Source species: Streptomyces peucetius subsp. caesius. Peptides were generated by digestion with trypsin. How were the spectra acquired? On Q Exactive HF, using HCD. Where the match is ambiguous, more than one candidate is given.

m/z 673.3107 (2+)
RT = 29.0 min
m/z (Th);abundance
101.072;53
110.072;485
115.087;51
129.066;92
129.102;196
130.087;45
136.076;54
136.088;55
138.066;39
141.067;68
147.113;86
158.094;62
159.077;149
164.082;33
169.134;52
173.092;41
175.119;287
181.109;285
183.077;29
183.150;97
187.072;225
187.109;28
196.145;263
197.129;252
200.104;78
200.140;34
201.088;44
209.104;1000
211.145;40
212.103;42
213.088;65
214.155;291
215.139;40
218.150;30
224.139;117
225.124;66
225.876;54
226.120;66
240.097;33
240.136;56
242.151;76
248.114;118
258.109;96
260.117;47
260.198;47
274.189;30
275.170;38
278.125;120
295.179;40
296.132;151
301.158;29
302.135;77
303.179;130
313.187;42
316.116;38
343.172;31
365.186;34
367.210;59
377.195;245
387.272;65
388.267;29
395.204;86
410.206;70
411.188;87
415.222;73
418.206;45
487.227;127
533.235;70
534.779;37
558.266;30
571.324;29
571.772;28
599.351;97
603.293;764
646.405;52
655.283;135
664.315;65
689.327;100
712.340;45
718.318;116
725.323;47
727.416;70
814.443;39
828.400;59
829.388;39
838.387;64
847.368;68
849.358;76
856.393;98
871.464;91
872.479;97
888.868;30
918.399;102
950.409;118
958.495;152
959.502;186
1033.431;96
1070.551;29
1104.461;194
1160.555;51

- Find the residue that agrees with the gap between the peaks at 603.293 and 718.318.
  With a residue mass of 115.027, aspartate (D) matches the gap of 115.025.

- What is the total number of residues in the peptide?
  12 residues long.

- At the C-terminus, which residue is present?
  R (arginine).

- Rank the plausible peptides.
  1. QIADAEDPEAMR	secure

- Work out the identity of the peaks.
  {"y1+": 175.119, "y3+": 377.195, "y5+": 603.293, "y6+": 718.318, "y7+": 847.368, "y8+": 918.399, "y9+": 1033.431, "y10+": 1104.461, "b2+": 242.151, "b3+": 313.187, "y1-NH3+": 158.094, "b2-H2O+": 224.139, "b2-NH3+": 225.124, "b3-H2O+": 295.179, "b4-H2O+": 410.206, "b4-NH3+": 411.188, "a1+": 101.072, "a2+": 214.155, "int ADA": 258.109, "int DAE": 316.116}

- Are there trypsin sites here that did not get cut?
  The peptide contains none.

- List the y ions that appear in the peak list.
  y1, y3, y5, y6, y7, y8, y9 and y10.

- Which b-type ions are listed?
  b2 and b3.

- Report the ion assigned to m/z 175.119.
  At m/z 175.119: y1+, corresponding to the last residue (R), charge 1+.